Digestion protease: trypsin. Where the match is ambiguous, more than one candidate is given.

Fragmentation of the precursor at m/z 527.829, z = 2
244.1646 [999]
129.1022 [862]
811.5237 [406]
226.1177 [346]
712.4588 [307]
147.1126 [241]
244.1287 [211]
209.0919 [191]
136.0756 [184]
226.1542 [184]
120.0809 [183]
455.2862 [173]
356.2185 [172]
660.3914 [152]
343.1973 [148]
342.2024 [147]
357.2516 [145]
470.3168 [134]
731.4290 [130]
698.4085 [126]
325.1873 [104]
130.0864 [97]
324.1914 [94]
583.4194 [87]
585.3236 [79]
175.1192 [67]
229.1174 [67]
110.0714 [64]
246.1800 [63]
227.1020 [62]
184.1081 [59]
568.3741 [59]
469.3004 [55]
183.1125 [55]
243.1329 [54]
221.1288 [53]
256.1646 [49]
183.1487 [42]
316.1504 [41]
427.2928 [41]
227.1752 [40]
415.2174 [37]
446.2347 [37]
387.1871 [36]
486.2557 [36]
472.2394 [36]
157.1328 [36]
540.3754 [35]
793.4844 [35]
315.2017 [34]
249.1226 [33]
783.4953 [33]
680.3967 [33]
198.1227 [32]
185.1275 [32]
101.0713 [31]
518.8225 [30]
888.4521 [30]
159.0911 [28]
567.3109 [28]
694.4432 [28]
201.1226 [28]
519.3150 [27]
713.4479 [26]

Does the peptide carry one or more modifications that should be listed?
No reportable modification.

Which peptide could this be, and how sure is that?
DKVELLLPK
Confidence: firm

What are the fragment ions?
y1 147.11
y2 244.16
y3 357.25
y5 583.42
y6 712.46
y7 811.52
y8++ 470.32
b2 244.13
b3 343.20
b4 472.24
b5 585.32
b6 698.41
y1-H2O 129.10
y1-NH3 130.09
y2-H2O 226.15
y6-H2O 694.44
b2-H2O 226.12
b2-NH3 227.10
b3-H2O 325.19
b5-H2O 567.31
b6-H2O 680.40
b7-H2O 793.48
a3 315.20
prec-H2O++ 518.82
prec-NH3++ 519.32
int VE-CO 201.12
int LL 227.18
int VE 229.12
int EL 243.13
int VEL-H2O 324.19
int VEL 342.20
int ELL 356.22
int VELL 455.29
int ELLL 469.30

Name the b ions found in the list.
b2, b3, b4, b5 and b6.

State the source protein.
Mitochondrial pyruvate carrier 2 (Mpc2, Q9D023), residues 18 to 26.

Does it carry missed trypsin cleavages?
Yes, 1; the enzyme did not cut after K2.